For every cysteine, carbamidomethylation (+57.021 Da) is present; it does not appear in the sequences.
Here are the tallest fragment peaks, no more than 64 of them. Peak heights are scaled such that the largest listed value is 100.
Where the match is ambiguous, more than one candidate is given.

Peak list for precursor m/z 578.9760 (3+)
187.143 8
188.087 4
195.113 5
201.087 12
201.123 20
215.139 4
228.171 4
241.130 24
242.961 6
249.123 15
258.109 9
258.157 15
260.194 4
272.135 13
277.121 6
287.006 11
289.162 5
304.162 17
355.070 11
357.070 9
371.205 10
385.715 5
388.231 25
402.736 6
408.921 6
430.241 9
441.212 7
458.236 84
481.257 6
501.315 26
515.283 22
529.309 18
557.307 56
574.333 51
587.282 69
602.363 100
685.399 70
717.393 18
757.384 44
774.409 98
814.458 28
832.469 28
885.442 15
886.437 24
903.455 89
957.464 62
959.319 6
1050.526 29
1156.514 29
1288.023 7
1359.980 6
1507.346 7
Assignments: 289.162 [y_2] | 388.231 [y_3] | 501.315 [y_4] | 602.363 [y_5] | 717.393 [y_6] | 774.409 [y_7] | 903.455 [y_8] | 1050.526 [y_9] | 258.157 [b_2] | 458.236 [b_4] | 557.307 [b_5] | 685.399 [b_6] | 832.469 [b_7] | 481.257 [b_8(2+)] | 272.135 [y_2-17] | 371.205 [y_3-17] | 757.384 [y_7-17] | 885.442 [y_8-18] | 241.130 [b_2-17] | 441.212 [b_4-17] | 814.458 [b_7-18] | 430.241 [a_4] | 529.309 [a_5] | 187.143 [int TL-28] | 201.087 [int AE] | 215.139 [int TL] | 228.171 [int VK]
Ranked matches:
* TRAEVKFEGDTLVNR (high)
Modifications: none | Elemental formula: C74H123N23O25 | Monoisotopic mass: 1733.9060 Da | Explained intensity: 67% | Bonds covered: 11 of 14 | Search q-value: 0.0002 | Protein: Green fluorescent protein (GFP, P42212) | Protein positions: 108-122 | Neutral mass: 1733.906 Da

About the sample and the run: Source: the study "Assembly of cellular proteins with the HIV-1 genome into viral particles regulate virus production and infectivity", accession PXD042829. The sample was prepared from Homo sapiens. Digested with trypsin. Data acquired on Q Exactive. Processing: isotope clusters collapsed and converted to charge 1; other peaks left as measured.